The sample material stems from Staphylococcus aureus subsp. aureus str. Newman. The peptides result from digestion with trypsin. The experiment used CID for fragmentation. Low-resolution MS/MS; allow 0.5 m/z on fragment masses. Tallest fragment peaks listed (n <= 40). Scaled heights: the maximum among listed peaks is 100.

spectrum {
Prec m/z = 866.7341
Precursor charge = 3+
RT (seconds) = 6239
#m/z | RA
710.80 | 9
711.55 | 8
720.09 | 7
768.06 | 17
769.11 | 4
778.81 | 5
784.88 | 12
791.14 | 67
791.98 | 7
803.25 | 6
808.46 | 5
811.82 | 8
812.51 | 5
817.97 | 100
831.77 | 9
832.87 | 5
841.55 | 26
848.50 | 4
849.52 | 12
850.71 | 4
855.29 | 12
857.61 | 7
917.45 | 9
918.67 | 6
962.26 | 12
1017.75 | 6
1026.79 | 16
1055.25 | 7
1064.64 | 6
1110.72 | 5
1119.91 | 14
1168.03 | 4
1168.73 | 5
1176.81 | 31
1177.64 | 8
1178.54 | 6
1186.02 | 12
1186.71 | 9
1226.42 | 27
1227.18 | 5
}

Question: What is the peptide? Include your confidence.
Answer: DKGQETTLRDYLNFGPSEGENVE
Certainty: 99%
Not ruled out: none

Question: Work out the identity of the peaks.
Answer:
710.80	b12 2+
768.06	b13 2+
784.88	b21 3+
817.97	b22 3+
841.55	b14 2+
917.45	y9
962.26	b17 2+
1026.79	b18 2+
1055.25	b19 2+
1064.64	y10
1119.91	b20 2+
1176.81	b21 2+
1226.42	b22 2+

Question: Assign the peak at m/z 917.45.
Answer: The signal at m/z 917.45 is annotated y9: the last 9 residues (GPSEGENVE), charge 1+.